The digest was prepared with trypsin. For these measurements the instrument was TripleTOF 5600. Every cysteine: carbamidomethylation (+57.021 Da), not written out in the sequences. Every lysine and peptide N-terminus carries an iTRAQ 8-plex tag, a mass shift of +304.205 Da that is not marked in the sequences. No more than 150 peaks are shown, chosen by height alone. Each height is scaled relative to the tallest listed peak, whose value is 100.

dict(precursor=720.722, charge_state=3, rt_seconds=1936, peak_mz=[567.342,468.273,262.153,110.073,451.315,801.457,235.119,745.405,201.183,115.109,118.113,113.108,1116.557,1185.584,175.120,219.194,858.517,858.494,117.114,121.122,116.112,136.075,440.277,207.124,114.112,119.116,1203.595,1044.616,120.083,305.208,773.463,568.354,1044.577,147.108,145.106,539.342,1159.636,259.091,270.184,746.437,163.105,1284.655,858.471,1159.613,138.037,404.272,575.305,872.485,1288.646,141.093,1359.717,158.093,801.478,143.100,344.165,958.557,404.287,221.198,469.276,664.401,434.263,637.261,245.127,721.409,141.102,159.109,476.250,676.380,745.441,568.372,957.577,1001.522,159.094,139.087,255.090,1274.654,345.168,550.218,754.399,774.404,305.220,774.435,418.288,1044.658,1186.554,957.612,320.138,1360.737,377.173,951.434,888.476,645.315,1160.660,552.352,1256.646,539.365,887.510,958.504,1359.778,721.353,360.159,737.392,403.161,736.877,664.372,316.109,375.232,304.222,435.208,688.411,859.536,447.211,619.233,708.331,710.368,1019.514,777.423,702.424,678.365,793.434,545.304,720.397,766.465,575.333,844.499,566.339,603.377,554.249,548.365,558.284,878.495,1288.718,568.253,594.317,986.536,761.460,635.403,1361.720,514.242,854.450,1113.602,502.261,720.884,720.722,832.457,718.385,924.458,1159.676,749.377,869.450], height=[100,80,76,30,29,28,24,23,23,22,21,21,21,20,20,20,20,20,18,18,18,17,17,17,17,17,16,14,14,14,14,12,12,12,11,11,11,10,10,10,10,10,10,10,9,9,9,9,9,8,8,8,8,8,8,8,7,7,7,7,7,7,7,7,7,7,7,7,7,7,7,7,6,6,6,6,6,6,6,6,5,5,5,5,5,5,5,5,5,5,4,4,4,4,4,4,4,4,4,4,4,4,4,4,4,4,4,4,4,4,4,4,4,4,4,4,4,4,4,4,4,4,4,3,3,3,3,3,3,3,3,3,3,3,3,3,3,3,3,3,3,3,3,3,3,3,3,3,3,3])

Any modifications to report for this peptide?
None to report.

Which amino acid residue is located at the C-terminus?
Residue: arginine (R).

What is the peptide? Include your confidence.
YVPHAEDSVLGIVVDSR (99%)

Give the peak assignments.
567.342,b2
468.273,b1
262.153,y2
110.073,immonium H
801.457,b4
235.119,int. PH
115.109,reporter
118.113,reporter
113.108,reporter
1116.557,b7
1185.584,b8-18
175.120,y1
858.494,y8
117.114,reporter
121.122,reporter
116.112,reporter
136.075,immonium Y
440.277,a1
207.124,int. PH-28
114.112,reporter
119.116,reporter
1203.595,b8
1044.616,y10
773.463,a4
539.342,a2
1159.636,y11
1284.655,b9-18
575.305,y5
872.485,b5
1359.717,y13
158.093,y1-17
469.276,b1 M+1
664.401,b3
637.261,int. PHAEDS
245.127,y2-17
476.250,y4
957.577,y9
1001.522,b6
377.173,y3
736.877,b11(2+)
688.411,y6
793.434,b12(2+)
844.499,a5
558.284,y5-17
720.722,precursor(3+)

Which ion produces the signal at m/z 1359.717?
The annotation at m/z 1359.717 is y13, which stands for the last 13 residues (AEDSVLGIVVDSR), charge 1+.

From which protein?
Ribosomal RNA-processing protein 40 (Ahy_A02g008297, A0A445EEW0), residues 123 to 139 (shared; other genes: 1).

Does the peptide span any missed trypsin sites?
The peptide contains none.